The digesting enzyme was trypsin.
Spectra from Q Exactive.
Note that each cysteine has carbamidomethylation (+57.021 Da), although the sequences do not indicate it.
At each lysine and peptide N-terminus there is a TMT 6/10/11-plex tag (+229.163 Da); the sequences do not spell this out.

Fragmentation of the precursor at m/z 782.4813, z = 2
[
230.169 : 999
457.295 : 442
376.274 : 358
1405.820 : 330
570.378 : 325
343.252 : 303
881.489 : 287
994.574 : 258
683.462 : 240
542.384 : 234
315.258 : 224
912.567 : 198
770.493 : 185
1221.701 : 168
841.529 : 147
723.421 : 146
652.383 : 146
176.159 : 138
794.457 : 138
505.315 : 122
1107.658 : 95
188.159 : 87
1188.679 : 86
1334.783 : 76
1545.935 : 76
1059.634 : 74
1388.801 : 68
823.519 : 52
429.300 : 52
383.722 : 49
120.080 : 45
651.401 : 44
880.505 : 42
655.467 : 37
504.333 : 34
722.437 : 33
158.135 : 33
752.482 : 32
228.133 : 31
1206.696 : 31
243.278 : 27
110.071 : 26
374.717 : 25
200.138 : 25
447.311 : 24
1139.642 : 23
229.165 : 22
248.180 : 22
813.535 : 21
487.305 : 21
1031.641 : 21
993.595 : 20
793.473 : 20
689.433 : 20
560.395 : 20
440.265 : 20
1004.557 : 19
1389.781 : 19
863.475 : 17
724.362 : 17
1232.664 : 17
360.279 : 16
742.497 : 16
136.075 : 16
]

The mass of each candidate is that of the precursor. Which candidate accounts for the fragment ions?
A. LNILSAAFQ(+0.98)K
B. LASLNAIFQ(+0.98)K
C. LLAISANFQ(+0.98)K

The peptide is LNILSAAFQ(+0.98)K (A). b and y ions matched: 18 for A, 8 for B and 8 for C.

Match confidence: 0.99
Identified fragments: 376.27 (y1), 505.32 (y2), 652.38 (y3), 723.42 (y4), 794.46 (y5), 881.49 (y6), 994.57 (y7), 1107.66 (y8), 1221.70 (y9), 343.25 (b1), 457.30 (b2), 570.38 (b3), 683.46 (b4), 770.49 (b5), 841.53 (b6), 912.57 (b7), 1059.63 (b8), 1188.68 (b9), 487.31 (y2-H2O), 863.48 (y6-H2O), 440.27 (b2-NH3), 752.48 (b5-H2O), 823.52 (b6-H2O), 315.26 (a1), 429.30 (a2), 542.38 (a3), 655.47 (a4), 742.50 (a5), 813.54 (a6), 1031.64 (a8), 200.14 (int(NI-CO)), 228.13 (int(NI)), 120.08 (imm. F), 230.17 (tag ion)